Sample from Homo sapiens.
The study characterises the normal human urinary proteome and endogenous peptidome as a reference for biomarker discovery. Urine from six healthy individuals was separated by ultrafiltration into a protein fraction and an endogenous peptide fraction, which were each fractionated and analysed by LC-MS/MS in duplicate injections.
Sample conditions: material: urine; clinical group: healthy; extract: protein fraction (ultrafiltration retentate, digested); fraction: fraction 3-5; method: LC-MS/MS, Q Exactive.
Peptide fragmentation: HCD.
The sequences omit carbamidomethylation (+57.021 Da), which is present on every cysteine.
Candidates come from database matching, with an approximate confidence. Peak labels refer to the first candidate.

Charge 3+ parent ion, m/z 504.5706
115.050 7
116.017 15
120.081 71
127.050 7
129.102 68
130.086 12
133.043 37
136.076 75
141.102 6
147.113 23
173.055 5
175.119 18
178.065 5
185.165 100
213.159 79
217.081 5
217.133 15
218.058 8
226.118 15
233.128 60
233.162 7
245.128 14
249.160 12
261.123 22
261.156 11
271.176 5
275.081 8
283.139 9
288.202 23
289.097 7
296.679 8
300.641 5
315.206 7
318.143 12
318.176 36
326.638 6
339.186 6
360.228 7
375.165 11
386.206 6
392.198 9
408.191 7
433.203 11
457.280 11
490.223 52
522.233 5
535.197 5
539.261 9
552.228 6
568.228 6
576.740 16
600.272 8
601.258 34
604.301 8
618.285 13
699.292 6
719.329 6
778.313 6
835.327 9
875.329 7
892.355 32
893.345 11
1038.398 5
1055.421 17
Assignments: [(147.11, "y1 +K"), (261.16, "y2 +N"), (318.18, "y3 +G"), (433.20, "y4 +N[+0.9840]"), (490.22, "y5 +G"), (618.29, "y6 +Q"), (778.31, "y7 +C"), (892.36, "y9 +GG"), (1055.42, "y10 +Y"), (576.74, "y11^2+ +P"), (213.16, "b2 +VL"), (360.23, "b3 +F"), (457.28, "b4 +P"), (129.10, "y1-H2O"), (130.09, "y1-NH3"), (601.26, "y6-NH3"), (875.33, "y9-NH3"), (1038.40, "y10-NH3"), (568.23, "y11-NH3^2+"), (185.17, "a2"), (115.05, "internal-GG"), (173.06, "internal-GN[+0.9840]"), (217.13, "internal-FP-CO"), (218.06, "internal-GC"), (233.13, "internal-PY-CO"), (245.13, "internal-FP"), (261.12, "internal-PY"), (275.08, "internal-GGC"), (289.10, "internal-CQ"), (318.14, "internal-PYG"), (375.17, "internal-PYGG"), (408.19, "internal-FPY"), (535.20, "internal-PYGGC"), (120.08, "imm. F"), (133.04, "imm. C(cam)"), (136.08, "imm. Y")]
Best match: VLFPYGGCQGN[+0.9840]GNK [very strong]
Mods: deamidation on N11; Elemental formula: C66H98N18O21S; Error: +1.7 ppm; Share of listed intensity explained: 79%; Backbone bonds with an ion: 11 of 13; Source protein: Protein AMBP (AMBP, P02760); Position in protein: 313-326; Observed mass: 1510.690 Da; Order not shown by the fragments: V1-L2